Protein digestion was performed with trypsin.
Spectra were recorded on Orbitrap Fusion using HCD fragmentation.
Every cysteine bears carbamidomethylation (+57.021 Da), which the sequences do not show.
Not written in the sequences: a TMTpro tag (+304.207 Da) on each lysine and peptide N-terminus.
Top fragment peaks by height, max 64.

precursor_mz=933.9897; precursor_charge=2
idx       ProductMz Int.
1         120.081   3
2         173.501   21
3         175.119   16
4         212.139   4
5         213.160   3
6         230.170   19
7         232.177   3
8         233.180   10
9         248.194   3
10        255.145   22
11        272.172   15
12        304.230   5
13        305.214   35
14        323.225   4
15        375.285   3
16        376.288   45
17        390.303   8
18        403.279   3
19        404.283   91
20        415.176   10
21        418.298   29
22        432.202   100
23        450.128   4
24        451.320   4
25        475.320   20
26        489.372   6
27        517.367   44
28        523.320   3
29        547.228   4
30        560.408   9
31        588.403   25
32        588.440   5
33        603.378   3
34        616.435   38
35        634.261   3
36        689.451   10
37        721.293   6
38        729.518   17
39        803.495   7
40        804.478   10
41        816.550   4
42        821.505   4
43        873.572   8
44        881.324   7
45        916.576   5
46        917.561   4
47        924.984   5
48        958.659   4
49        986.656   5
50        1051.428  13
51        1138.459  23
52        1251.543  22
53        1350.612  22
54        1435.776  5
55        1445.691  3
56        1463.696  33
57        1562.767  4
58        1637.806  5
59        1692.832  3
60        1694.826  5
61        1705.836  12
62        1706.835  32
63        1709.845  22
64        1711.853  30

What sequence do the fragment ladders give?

Converting the precursor at m/z 933.9897 (2+) to neutral mass gives 1865.965 Da.

Reading the y ions from the C-terminus, with water plus a proton (19.018) as the start:
y1 175.119: +156.101 = R
y2 272.172: +97.053 = P
y3 432.202: +160.030 = C(+57.02)
y4 547.228: +115.026 = D
y5 634.261: +87.033 = S
y6 721.293: +87.032 = S
y7 881.324: +160.031 = C(+57.02)
y9 1051.428: +170.104 = maybe A + V, or G + L/I; order not shown
y10 1138.459: +87.031 = S
y11 1251.543: +113.084 = L/I
y12 1350.612: +99.069 = V
y13 1463.696: +113.084 = L/I
End of the y ladder to MH+: 403.28 = V with the terminal +304.21

From a start of one proton (1.007), the b ions read from the N-terminal end:
b1 404.283: +403.276 = V with the terminal +304.21
b2 517.367: +113.084 = L/I
b3 616.435: +99.068 = V
b4 729.518: +113.083 = L/I
b5 816.550: +87.032 = S
b6 873.572: +57.022 = G
b7 986.656: +113.084 = L/I
b ion 1435.776: +449.120 = a gap that this step does not resolve
What is left from the last b ion to MH+ less water: 413.19 = a gap that this step does not resolve

The match is the peptide VIVLSGLCSSDCPR. Its calculated mass is 1865.966 Da. The steps do not tell L from I, so the letters chosen there are not shown by the ladders.

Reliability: high, 99%
Peak annotations: 175.119: y1, 213.160: int(IV), 255.145: y2-NH3, 272.172: y2, 305.214: cleaved tag, 376.288: a1, 404.283: b1, 415.176: y3-NH3, 432.202: y3, 450.128: int(CSSD), 489.372: a2, 517.367: b2, 547.228: y4, 588.440: a3, 616.435: b3, 634.261: y5, 721.293: y6, 729.518: b4, 816.550: b5, 873.572: b6, 881.324: y7, 924.984: precursor-H2O++, 958.659: a7, 986.656: b7, 1051.428: y9, 1138.459: y10, 1251.543: y11, 1350.612: y12, 1435.776: b11, 1445.691: y13-H2O, 1463.696: y13